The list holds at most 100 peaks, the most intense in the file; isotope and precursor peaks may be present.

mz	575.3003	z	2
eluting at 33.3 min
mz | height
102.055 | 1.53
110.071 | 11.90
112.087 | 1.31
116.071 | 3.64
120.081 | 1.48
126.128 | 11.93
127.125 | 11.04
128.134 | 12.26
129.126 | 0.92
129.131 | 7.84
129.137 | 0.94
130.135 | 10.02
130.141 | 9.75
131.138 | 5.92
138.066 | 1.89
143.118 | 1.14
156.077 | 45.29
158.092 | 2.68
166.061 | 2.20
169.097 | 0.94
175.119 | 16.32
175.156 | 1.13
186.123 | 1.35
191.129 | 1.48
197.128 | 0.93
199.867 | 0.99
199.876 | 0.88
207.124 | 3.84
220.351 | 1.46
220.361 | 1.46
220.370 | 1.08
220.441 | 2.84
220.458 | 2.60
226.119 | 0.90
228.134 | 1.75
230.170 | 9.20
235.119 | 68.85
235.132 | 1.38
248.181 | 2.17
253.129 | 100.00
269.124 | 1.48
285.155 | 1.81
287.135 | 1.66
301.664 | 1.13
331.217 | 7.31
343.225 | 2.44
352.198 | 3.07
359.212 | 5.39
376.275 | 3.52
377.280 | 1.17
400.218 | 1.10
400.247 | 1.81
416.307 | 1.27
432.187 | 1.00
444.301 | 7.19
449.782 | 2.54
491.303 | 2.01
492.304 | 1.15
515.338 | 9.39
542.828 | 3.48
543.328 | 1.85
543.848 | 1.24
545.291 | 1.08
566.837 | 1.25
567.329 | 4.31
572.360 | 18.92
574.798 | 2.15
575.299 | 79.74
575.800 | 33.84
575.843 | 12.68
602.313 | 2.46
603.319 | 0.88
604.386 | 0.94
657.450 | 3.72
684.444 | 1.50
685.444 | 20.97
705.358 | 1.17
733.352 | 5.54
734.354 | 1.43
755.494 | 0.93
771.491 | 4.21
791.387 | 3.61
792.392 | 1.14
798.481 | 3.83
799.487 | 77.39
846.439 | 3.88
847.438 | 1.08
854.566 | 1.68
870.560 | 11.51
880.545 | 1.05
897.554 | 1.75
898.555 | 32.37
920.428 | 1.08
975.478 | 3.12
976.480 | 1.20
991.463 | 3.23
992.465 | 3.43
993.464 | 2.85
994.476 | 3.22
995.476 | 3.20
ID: (+229.16)-EWGMLER
How sure: 90%
Chemical formula: C48[13C]4H81N12[15N]O14S | Error: +0.8 ppm | Precursor neutral mass: 1148.586 Da
Assignments:
m/z 175.12: y1
m/z 791.39: y6
m/z 359.21: b1
m/z 545.29: b2
m/z 602.31: b3
m/z 733.35: b4
m/z 846.44: b5
m/z 975.48: b6
m/z 158.09: y1-NH3
m/z 287.14: y2-NH3
m/z 400.22: y3-NH3
m/z 331.22: a1
m/z 705.36: a4
m/z 575.30: prec(2+)
m/z 102.06: Imm-E
m/z 112.09: Imm-R-NH3
m/z 230.17: tag ion
m/z 126.13: tag reporter
m/z 127.13: tag reporter
m/z 128.13: tag reporter
m/z 129.13: tag reporter
m/z 129.13: tag reporter
m/z 129.14: tag reporter
m/z 130.14: tag reporter
m/z 130.14: tag reporter
m/z 131.14: tag reporter
m/z 575.80: prec(2+) isotope
m/z 603.32: b3 isotope
m/z 734.35: b4 isotope
m/z 792.39: y6 isotope
m/z 847.44: b5 isotope
m/z 976.48: b6 isotope

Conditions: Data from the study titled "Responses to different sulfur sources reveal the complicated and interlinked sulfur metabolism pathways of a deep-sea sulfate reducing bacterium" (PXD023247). Sampled organism(s): Oceanidesulfovibrio marinus. Enzyme used for proteolysis: trypsin. The fragmentation method was HCD, and the measurements were made on Q Exactive Plus.